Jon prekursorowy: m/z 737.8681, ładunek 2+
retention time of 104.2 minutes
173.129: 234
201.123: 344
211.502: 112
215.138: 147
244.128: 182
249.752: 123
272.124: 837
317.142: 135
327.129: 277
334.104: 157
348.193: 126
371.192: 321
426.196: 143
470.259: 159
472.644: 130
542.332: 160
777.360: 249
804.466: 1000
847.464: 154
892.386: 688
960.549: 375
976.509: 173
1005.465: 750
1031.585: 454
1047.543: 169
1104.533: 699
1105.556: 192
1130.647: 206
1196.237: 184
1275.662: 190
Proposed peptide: none found

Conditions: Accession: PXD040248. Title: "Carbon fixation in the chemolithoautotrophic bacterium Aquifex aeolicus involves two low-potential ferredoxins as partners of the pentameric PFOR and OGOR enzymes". The material is from Aquifex aeolicus. Proteolysis: trypsin. Fragmentation: HCD; instrument: Q Exactive.